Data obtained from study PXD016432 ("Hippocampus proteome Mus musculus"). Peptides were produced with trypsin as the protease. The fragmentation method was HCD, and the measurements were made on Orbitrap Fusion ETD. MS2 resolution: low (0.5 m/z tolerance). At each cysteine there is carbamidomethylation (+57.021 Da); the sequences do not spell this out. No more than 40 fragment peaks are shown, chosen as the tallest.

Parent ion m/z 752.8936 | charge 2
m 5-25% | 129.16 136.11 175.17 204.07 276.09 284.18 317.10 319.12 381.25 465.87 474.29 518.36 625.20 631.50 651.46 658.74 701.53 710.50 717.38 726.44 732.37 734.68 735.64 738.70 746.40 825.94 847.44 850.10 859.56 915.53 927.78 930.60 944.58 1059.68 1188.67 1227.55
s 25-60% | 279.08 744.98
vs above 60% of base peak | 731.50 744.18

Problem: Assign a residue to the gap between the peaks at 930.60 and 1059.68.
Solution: They sit 129.08 apart, and that matches glutamate (E) (residue mass 129.04).

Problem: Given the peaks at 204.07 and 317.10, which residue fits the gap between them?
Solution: Peak-to-peak difference 113.03; matches leucine or isoleucine (L/I), residue mass 113.08.

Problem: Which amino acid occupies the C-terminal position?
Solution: R, that is, arginine.

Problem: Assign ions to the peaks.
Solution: 175.17: y1 +R, 631.50: y5, 746.40: y6 +D, 859.56: y7 +I, 930.60: y8 +A, 465.87: y8++, 1059.68: y9 +E, 1188.67: y10 +E, 651.46: y11++ +I, 204.07: b1 +(carb)-C, 317.10: b2 +I, 744.18: precursor-H2O++

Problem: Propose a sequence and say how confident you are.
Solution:
1. (carb)-CIEEAIDKLSKR (prob. 90%)

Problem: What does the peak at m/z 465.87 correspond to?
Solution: At m/z 465.87 the ion is y8++, which denotes the last 8 residues (AIDKLSKR), charge 2+.

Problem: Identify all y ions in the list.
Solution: y1, y5, y6, y7, y8, y9, y10 and y11.

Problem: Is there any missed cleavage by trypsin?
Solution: Yes, 2: after K8 and K11.